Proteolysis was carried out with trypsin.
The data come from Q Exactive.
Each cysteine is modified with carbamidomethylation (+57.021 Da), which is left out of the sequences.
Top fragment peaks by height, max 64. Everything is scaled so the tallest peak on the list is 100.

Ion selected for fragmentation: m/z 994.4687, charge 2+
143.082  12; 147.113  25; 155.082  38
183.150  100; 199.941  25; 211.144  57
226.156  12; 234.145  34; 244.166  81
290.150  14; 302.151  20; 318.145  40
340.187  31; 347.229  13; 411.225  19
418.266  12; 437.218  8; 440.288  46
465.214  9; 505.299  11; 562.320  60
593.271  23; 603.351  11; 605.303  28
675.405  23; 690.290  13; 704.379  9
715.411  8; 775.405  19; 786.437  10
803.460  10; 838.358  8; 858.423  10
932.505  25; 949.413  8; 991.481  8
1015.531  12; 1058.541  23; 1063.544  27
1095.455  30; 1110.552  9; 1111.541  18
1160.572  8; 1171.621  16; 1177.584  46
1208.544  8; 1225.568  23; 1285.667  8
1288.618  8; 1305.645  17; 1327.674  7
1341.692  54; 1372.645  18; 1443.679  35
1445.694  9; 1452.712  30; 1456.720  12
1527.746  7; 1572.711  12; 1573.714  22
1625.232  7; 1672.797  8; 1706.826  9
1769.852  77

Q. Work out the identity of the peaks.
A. {"y(1)": 147.113, "y(2)": 234.145, "internal-PGY": 318.145, "y(3)": 347.229, "y(4)": 418.266, "internal-PGYF": 465.214, "y(5)": 505.299, "y(6)": 562.320, "internal-PGYFQ": 593.271, "y(7)": 675.405, "y(8)-NH3": 786.437, "y(8)": 803.460, "y(9)": 932.505, "y(10)": 1063.544, "y(11)-NH3": 1160.572, "y(11)": 1177.584, "y(12)-NH3": 1288.618, "y(12)": 1305.645, "y(13)": 1452.712, "y(15)": 1672.797, "y(16)": 1769.852}

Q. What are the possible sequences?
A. SMPGYFQNMEQIGSALSK
Match confidence: 0.99
Competing matches: none in contention

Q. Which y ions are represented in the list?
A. y1, y2, y3, y4, y5, y6, y7, y8, y9, y10, y11, y12, y13, y15 and y16.

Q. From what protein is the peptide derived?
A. Glutaconyl-CoA decarboxylase subunit alpha (FUT82_03405, A0AAE6ITU4, Treponema phagedenis), residues 5 to 22; it is shared, with other genes numbering 1.